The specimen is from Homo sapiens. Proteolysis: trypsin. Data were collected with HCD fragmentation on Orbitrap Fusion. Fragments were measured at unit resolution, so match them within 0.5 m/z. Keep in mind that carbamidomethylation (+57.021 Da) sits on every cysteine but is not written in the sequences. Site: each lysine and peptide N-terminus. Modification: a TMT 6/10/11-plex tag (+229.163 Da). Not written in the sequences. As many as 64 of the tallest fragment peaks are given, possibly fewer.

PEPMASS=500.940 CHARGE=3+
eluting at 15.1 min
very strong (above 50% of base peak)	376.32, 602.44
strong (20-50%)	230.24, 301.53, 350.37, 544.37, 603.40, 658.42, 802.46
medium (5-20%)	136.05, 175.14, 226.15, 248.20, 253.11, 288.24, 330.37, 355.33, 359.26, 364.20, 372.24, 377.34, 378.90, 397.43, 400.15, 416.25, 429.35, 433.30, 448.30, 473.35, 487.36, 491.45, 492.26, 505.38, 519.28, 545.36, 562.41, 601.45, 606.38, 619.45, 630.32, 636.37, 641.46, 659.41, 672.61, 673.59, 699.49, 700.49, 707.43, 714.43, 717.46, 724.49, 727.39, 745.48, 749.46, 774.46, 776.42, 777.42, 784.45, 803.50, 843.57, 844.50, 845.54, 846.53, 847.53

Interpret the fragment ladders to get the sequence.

With a charge of 3+, the precursor at m/z 500.940 amounts to 1499.798 Da as a neutral molecule.

y series, read from the C-terminus, beginning at water plus a proton (19.018):
y1 376.32: +357.30 = K(+229.16)
y2 505.38: +129.06 = E
y3 602.44: +97.06 = P
y4 699.49: +97.05 = P
y6 843.57: +144.08 = a gap, perhaps G + S
Delta (MH+ - last y): 657.24 = a gap, perhaps A + K(+229.16), after taking off the terminal +229.16

b ions read from the N-terminal end; the starting point is a proton (1.007):
b2 372.24: +371.23 = perhaps A + A, after taking off the terminal +229.16
b3 429.35: +57.11 = G
b4 544.37: +115.02 = D
b ion 658.42: +114.05 = perhaps N, or G + G
b ion 745.48: +87.06 = S
b ion 802.46: +56.98 = G

That gives (371.23 Da)GD(114.05 Da)SGPPEK; these steps do not settle the rest.

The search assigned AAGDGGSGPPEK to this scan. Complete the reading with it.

(tmt)-AA accounts for the 371.23 gap (calc. 371.237).
GG accounts for the 114.05 gap (calc. 114.043).
The whole peptide comes to 1499.799 Da, against 1499.798 measured.

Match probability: 99%
Marked peaks: y1 = 376.32, y2 = 505.38, y3 = 602.44, y4 = 699.49, y4++ = 350.37, y5++ = 378.90, y6 = 843.57, b2 = 372.24, b3 = 429.35, b4 = 544.37, b6 = 658.42, b7 = 745.48, b8 = 802.46, y2-H2O = 487.36, b7-H2O = 727.39, b8-H2O = 784.45, y1 M+1 = 377.34, b4 M+1 = 545.36, y3 M+1 = 603.40, b6 M+1 = 659.41, y4 M+1 = 700.49, b8 M+1 = 803.50